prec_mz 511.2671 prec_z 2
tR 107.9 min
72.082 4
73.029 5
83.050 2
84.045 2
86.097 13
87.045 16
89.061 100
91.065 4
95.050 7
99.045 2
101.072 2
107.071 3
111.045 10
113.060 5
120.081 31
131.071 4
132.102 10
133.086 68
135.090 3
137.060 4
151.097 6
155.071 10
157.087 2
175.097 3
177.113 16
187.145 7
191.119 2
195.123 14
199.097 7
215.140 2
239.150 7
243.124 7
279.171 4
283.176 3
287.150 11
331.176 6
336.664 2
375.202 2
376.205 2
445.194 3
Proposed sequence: TLDDVQAFL
Confidence in the match: very high, 98%
PTMs: none; Error: +6.7 ppm; Cleavages seen: 4 of 8; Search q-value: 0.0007; Protein: Molybdenum cofactor sulfurase (MOCOS, Q96EN8); Protein positions: 474-482; Species: Homo sapiens; Residues whose order the peaks leave open: T1-L2, V5-A7
Matched peaks: y1 132.102, y2 279.171, b2 215.140, b4 445.194, a2 187.145, Imm-V 72.082, Imm-Q-NH3 84.045, Imm-L/I 86.097, Imm-Q 101.072, Imm-F 120.081

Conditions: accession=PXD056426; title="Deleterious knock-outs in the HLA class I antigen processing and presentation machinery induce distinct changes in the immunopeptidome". The biological material was derived from Homo sapiens. Sample conditions: strain: HAP1; material: cultured cells; extract: HLA class I immunopeptides (W6/32 immunoprecipitation). The workflow contained no protease digestion step. Tandem mass spectra were obtained on Q Exactive HF by means of HCD fragmentation.